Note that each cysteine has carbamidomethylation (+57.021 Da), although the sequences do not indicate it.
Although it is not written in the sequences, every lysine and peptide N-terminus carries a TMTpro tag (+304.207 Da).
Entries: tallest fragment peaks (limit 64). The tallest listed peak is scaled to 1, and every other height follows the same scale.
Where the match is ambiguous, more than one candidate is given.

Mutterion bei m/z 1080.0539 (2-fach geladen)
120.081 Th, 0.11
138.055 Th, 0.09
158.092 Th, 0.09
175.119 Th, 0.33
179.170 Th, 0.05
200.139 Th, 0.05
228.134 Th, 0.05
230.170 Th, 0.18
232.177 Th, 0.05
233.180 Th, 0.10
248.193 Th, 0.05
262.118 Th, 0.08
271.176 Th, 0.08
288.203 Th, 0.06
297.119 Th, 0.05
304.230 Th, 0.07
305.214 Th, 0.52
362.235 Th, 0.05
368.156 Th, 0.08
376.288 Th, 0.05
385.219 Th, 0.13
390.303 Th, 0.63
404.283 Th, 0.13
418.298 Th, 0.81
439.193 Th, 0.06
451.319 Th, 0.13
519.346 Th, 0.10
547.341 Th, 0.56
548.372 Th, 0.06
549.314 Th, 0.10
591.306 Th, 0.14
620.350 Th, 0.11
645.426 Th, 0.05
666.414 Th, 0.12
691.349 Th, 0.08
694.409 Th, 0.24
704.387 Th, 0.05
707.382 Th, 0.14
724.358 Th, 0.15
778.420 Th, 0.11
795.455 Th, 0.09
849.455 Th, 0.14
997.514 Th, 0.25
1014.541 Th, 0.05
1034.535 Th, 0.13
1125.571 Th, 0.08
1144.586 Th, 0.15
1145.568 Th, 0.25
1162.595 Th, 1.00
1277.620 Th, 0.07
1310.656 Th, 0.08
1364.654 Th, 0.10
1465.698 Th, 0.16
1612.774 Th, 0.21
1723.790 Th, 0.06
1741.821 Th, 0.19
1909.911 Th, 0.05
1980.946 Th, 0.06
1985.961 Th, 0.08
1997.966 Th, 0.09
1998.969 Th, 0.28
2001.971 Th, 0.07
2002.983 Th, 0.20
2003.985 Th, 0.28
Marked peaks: y1+ +R at 175.119 | y2+ +I at 288.203 | y4+ +FN at 549.314 | y5+ +A at 620.350 | y6+ +S at 707.382 | y7+ +A at 778.420 | y8+ +A at 849.455 | y10+ +GQ at 1034.535 | y11+ +Q at 1162.595 | y12+ +D at 1277.620 | y13+ +S at 1364.654 | y14+ +T at 1465.698 | y15+ +F at 1612.774 | y16+ +E at 1741.821 | b1+ +I at 418.298 | b2+ +E at 547.341 | b3+ +F at 694.409 | b4+ +T at 795.455 | b6+ +SD at 997.514 | b7+ +Q at 1125.571 | b9+ +GQ at 1310.656 | y1-NH3+ at 158.092 | y2-NH3+ at 271.176 | y3-NH3+ at 385.219 | y11-H2O+ at 1144.586 | y11-NH3+ at 1145.568 | y16-H2O+ at 1723.790 | a1+ at 390.303 | a2+ at 519.346 | a3+ at 666.414 | int(NI-CO) at 200.139 | int(NI) at 228.134 | int(FN) at 262.118 | imm(F) at 120.081 | cleaved tag at 305.214
First choice: IEFTSDQGQAASAFNIR
Est. probability: 99%
Chemical formula: C88[13C]7H148N24[15N]2O31; Calculated mass: 2158.0979 Da; Precursor mass error: -2.2 ppm; Bonds covered: 14 of 16; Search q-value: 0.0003; Protein's organism: Rattus norvegicus

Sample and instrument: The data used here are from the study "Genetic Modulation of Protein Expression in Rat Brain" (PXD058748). The sample derives from Rattus norvegicus. Conditions of this sample: material: whole brain. Proteins were cut into peptides with trypsin. How were the spectra acquired? On Orbitrap Fusion, using HCD.